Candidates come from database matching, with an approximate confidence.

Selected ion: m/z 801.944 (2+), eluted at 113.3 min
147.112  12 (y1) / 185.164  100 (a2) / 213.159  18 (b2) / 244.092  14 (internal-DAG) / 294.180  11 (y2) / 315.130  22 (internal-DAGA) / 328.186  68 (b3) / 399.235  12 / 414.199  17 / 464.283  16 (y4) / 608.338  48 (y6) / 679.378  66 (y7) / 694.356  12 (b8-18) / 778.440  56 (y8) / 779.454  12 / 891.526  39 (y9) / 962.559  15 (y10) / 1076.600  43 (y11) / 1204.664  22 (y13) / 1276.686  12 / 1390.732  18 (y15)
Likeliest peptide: VIDAGANALVAGSAVFK
Probability: 99%
Explained intensity: 92% | From protein: Ribulose-phosphate 3-epimerase (CHLRE_12g511900v5, A8IKW6) | Location: 227-243 | Taxon: Chlamydomonas reinhardtii | Measured neutral mass: 1601.873 Da | Order not fixed by the main ion series: V1-I2, G5-A6, G12-S13, A14-V15

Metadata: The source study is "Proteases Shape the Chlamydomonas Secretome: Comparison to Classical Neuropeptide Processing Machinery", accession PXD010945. Species: Chlamydomonas reinhardtii. Conditions of this sample: material: soluble secretome of mating gametes; extract: SDS-PAGE gel slice, tryptic digest. Digestion of the proteins employed trypsin. Acquisition instrument: Orbitrap Fusion.